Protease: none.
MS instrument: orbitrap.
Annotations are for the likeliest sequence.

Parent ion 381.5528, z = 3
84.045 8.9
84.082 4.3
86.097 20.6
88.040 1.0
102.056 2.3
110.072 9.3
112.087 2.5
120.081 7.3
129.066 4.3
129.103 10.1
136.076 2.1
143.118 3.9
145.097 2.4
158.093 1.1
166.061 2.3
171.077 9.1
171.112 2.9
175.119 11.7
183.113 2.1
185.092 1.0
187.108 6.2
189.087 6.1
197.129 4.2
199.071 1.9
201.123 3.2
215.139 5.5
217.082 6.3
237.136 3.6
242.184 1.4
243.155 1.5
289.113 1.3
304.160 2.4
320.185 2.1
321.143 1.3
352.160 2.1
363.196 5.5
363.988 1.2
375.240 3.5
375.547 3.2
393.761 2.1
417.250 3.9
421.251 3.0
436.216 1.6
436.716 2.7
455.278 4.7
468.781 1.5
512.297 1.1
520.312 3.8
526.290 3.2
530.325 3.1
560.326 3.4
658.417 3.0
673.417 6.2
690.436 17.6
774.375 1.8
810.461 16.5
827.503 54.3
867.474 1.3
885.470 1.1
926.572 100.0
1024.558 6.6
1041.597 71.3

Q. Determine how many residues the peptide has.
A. Length: 9 residues.

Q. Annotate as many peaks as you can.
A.
86.097	imm. L/I
88.040	imm. D
110.072	imm. H
112.087	imm. R-NH3
120.081	imm. F
158.093	y1-NH3
175.119	y1
189.087	a2
199.071	b2-H2O
217.082	b2
237.136	internal-VH
352.160	internal-DVH
375.547	prec-H2O^3+
455.278	y7-NH3^2+
512.297	y8-H2O^2+
560.326	y4-NH3
673.417	y5-NH3
690.436	y5
827.503	y6
926.572	y7
1041.597	y8

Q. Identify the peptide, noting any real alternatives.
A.
* TDVHIRVFR (99%)

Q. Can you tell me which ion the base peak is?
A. At m/z 926.572: y7, corresponding to the last 7 residues (VHIRVFR), charge 1+.

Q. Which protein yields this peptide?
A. Dolichyl-diphosphooligosaccharide--protein glycosyltransferase subunit TUSC3 (TUSC3, Q13454), residues 186 to 194.

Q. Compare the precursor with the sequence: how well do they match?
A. m/z (calc) = 381.5525; error = +0.8 ppm.

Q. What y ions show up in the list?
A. y1, y5, y6, y7 and y8.